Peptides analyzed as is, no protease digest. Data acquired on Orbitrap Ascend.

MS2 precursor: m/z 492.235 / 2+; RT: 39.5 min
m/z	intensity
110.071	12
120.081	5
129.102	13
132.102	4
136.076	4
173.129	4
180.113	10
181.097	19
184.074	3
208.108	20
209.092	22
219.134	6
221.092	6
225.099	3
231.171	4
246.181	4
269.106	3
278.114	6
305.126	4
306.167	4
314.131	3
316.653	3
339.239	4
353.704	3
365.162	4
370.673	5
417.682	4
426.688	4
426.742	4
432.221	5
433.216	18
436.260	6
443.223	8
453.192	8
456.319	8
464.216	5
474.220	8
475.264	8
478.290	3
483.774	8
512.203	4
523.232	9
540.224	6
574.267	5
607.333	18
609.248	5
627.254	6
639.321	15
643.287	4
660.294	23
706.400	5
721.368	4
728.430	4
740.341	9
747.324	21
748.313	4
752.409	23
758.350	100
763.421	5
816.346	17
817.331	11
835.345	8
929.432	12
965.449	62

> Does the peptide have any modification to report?
The answer is no.

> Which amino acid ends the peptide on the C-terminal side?
Residue: leucine or isoleucine (L/I).

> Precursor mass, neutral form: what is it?
Computed: 982.455 Da. Method: (m/z − 1.00728) × 2.

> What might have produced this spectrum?
- QPPSMHSSL (0.99)

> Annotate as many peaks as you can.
{"110.071": "imm(H)", "132.102": "y(1)", "208.108": "b(2)-18", "209.092": "b(2)-17", "219.134": "y(2)", "225.099": "HS internal", "269.106": "MH internal", "306.167": "y(3)", "370.673": "y(7)-18^2", "417.682": "b(8)-18^2", "426.688": "b(8)^2", "443.223": "y(4)", "453.192": "PSMH internal", "523.232": "b(5)-18", "540.224": "PSMHS internal", "574.267": "y(5)", "627.254": "PSMHSS internal", "643.287": "y(6)-18", "660.294": "b(6)-18", "740.341": "y(7)-18", "747.324": "b(7)-18", "748.313": "b(7)-17", "758.350": "y(7)", "835.345": "b(8)-17"}

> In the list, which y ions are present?
y1, y2, y3, y4, y5 and y7.

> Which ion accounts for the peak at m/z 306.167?
Assignment for m/z 306.167: y(3), i.e. the last 3 residues (SSL), charge 1+.

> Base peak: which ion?
The peak at m/z 758.350 is assigned to y(7), which represents the last 7 residues (PSMHSSL), charge 1+.